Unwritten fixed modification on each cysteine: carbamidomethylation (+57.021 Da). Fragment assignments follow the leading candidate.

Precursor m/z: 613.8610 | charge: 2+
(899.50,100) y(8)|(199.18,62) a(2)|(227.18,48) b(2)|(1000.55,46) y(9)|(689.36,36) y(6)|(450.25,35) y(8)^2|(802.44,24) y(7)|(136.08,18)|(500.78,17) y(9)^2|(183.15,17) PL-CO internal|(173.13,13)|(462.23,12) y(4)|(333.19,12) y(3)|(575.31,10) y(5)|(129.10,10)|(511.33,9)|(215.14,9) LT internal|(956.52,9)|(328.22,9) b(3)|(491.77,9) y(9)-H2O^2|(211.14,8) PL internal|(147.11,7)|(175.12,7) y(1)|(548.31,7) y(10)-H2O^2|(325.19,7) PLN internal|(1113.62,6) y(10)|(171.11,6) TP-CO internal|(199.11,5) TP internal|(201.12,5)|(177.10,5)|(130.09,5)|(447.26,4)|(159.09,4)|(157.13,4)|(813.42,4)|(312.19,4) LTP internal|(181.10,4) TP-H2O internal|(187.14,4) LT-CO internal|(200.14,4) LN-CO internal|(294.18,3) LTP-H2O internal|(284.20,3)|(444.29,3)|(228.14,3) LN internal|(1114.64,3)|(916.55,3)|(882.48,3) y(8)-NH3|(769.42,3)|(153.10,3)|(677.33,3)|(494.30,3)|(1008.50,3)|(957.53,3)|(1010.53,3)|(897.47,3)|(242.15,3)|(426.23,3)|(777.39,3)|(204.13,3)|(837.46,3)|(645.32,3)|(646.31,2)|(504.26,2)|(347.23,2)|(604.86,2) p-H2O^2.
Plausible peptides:
* ILTPLNIEGTR - firm, 99%
Modified residues: none
Chemical formula: C54H95N15O17
Intensity explained: 77%
Observed mass: 1225.707 Da

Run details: Protein digestion was performed with trypsin. Peptide fragmentation: HCD.